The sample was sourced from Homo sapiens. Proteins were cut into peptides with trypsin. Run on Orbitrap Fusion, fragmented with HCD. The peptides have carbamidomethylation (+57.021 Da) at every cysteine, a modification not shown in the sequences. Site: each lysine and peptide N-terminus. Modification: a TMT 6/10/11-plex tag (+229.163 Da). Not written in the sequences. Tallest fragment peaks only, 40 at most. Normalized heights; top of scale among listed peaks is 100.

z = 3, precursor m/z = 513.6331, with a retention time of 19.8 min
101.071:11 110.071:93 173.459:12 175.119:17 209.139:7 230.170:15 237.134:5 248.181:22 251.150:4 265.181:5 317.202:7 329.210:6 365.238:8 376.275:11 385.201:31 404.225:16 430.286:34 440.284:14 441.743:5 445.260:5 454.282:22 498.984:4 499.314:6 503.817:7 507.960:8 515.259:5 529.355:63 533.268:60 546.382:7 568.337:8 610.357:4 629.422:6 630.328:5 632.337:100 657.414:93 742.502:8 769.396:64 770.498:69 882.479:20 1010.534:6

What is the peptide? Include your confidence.
SLVQLHVETQR [secure, 99%]

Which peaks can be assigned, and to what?
imm. Q = 101.071, imm. H = 110.071, y1 = 175.119, internal HV-CO = 209.139, cleaved tag = 230.170, internal HV = 237.134, internal LH = 251.150, b1 = 317.202, y6²⁺ = 385.201, y3 = 404.225, b2 = 430.286, y7²⁺ = 441.743, b6²⁺ = 454.282, b7²⁺ = 503.817, parent-NH3³⁺ = 507.960, y4-H2O = 515.259, b3 = 529.355, y4 = 533.268, b8²⁺ = 568.337, a4 = 629.422, y5 = 632.337, b4 = 657.414, a5 = 742.502, y6 = 769.396, b5 = 770.498, y7 = 882.479, y8 = 1010.534

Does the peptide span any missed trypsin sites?
None present.